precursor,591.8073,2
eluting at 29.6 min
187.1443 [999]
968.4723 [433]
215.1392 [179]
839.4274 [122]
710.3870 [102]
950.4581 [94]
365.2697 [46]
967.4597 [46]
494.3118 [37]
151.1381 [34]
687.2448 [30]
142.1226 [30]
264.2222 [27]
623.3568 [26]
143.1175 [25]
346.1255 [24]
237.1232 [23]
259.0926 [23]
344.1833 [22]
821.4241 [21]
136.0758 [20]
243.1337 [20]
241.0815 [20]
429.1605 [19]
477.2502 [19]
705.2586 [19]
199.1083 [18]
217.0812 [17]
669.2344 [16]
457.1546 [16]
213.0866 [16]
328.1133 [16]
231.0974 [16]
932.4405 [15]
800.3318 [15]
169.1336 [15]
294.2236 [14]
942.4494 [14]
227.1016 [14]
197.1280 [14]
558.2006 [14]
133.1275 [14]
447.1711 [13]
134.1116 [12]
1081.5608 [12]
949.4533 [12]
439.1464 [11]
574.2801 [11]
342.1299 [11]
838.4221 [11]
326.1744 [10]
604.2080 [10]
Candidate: TIEESEETLK[Label:2H(4)]
Estimated confidence: firm
Runners-up: none in contention
PTMs: a SILAC label on K10
Bond coverage: 9 of 9
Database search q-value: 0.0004
Species: Homo sapiens
Residues whose order the peaks leave open: none
Marked peaks:
133.1275,y1-18
134.1116,y1-17
151.1381,y1
187.1443,a2
197.1280,b2-18
213.0866,ET-18 internal
215.1392,b2
217.0812,ES internal
231.0974,ET internal
241.0815,EE-18 internal
243.1337,IE internal
259.0926,EE internal
264.2222,y2
326.1744,b3-18
328.1133,EES-18 internal
344.1833,b3
346.1255,EES internal
365.2697,y3
447.1711,SEET internal
494.3118,y4
623.3568,y5
710.3870,y6
800.3318,b7-18
821.4241,y7-18
839.4274,y7
950.4581,y8-18
968.4723,y8
1081.5608,y9

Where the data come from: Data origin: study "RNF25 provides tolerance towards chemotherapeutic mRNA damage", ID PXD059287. The sample was obtained from Homo sapiens. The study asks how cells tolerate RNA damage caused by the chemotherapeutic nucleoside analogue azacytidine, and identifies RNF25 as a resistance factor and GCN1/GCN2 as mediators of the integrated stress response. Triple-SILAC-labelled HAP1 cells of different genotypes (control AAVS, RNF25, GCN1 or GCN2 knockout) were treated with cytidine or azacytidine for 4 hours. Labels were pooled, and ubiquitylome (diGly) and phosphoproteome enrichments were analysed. Sample conditions: strain: HAP1; material: cells; dose: 5 µM; time: 4 hours; extract: diGly (ubiquitin remnant) peptide enrichment. The protease used was trypsin. Measured on Q Exactive Plus (HCD).